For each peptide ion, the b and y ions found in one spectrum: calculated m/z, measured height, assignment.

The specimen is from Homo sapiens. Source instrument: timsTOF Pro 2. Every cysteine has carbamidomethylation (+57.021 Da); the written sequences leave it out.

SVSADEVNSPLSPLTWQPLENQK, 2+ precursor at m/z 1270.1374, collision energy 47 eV
389.214 594 y3
589.246 695 b6
688.315 376 b7
728.394 434 y6
802.358 883 b8
856.452 767 y7
889.390 536 b9
1099.527 391 b11
1143.579 927 y9
1186.559 999 b12
1353.716 608 y11
1396.695 174 b14

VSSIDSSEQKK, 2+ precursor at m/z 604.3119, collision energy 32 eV
403.266 647 y3
502.251 818 b5
532.309 999 y4
805.357 397 b8
821.400 511 y7
1021.516 272 y9
1108.548 114 y10

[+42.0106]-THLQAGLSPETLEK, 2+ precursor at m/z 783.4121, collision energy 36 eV
276.155 248 y2
281.124 248 b2
389.239 140 y3
394.208 388 b3
490.287 202 y4
522.267 999 b4
593.304 467 b5
650.326 107 b6
716.383 400 y6
763.410 45 b7
803.415 260 y7
850.442 326 b8
916.499 91 y8
973.520 446 y9
1044.557 268 y10
1076.537 58 b10
1172.616 202 y11
1177.585 41 b11
1285.700 198 y12
1290.669 264 b12
1419.711 45 b13

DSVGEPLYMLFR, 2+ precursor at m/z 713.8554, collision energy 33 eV
322.187 552 y2
359.156 124 b4
435.271 619 y3
488.199 837 b5
566.312 676 y4
729.375 495 y5
842.459 742 y6
861.399 438 b8
939.512 999 y7
1068.555 533 y8
1125.576 580 y9

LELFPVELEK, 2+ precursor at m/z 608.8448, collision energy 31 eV
243.134 241 b2
356.218 246 b3
389.239 130 y3
503.286 68 b4
518.282 65 y4
600.339 306 b5
617.350 178 y5
699.408 147 b6
714.403 999 y6
828.450 116 b7
861.472 360 y7
974.556 425 y8
1070.577 153 b9
1103.598 153 y9

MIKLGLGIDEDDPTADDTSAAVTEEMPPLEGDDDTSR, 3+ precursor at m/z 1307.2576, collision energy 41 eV
601.270 862 y11(2+)
846.357 210 y15(2+)
994.462 263 b19(2+)
1029.980 589 b20(2+)
1115.033 379 b22(2+)
1185.618 452 b11
1201.533 421 y11
1230.078 999 b24(2+)
1360.120 579 b26(2+)
1368.077 515 y26(2+)
1408.646 284 b27(2+)
1590.659 494 y14

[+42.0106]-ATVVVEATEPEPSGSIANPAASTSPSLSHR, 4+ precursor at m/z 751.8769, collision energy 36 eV
314.171 491 b3
348.693 186 y6(2+)
392.209 203 y7(2+)
399.210 256 y3
413.239 999 b4
512.294 139 y4
512.308 404 b5
521.767 168 y10(2+)
599.326 113 y5
605.812 895 y12(2+)
641.350 232 b6
662.834 421 y13(2+)
696.379 369 y6
712.388 142 b7
754.894 259 y15(2+)
783.411 224 y7
798.410 256 y16(2+)
813.435 145 b8
870.437 200 y18(2+)
884.458 151 y8
918.964 378 y19(2+)
942.478 35 b9
971.490 267 y9
983.485 154 y20(2+)
1032.011 418 y21(2+)
1042.528 232 y10
1096.533 32 y22(2+)
1113.565 160 y11
1147.056 35 y23(2+)
1182.575 192 y24(2+)
1210.617 148 y12
1247.096 73 y25(2+)
1324.660 110 y13
1652.835 160 y17

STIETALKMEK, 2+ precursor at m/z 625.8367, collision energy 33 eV
276.155 245 y2
407.196 527 y3
431.214 654 b4
535.291 636 y4
603.298 472 b6
648.375 300 y5
719.412 318 y6
820.460 627 y7
949.502 999 y8
1062.586 327 y9
1104.561 281 b10

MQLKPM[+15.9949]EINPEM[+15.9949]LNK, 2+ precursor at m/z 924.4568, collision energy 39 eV
501.285 506 b4
521.275 708 y4
598.338 594 b5
650.318 658 y5
747.371 999 y6
861.413 797 y7
987.500 152 b8
1101.543 139 b9
1347.628 253 y11

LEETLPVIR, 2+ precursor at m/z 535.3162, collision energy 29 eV
243.134 377 b2
372.177 125 b3
387.271 223 y3
473.224 125 b4
484.324 958 y4
586.308 66 b5
597.408 272 y5
698.456 404 y6
782.429 34 b7
827.499 999 y7
956.541 345 y8

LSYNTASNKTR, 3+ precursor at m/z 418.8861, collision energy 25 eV
404.262 140 y3
446.236 348 y8(2+)
490.246 189 b9(2+)
518.305 299 y4
527.767 394 y9(2+)
571.283 276 y10(2+)
579.277 265 b5
605.337 469 y5
676.374 371 y6
777.421 999 y7
891.464 390 y8

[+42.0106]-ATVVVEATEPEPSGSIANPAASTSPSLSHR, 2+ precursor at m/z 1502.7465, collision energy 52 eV
314.171 712 b3
413.239 999 b4
512.308 624 b5
641.350 799 b6
696.379 824 y6
1042.528 587 y10
1652.835 524 y17

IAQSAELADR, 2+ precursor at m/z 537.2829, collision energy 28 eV
290.146 154 y2
313.187 123 b3
361.183 91 y3
400.219 86 b4
471.256 76 b5
474.267 260 y4
600.299 108 b6
603.310 412 y5
674.347 326 y6
713.383 67 b7
761.379 999 y7
889.437 336 y8
960.474 415 y9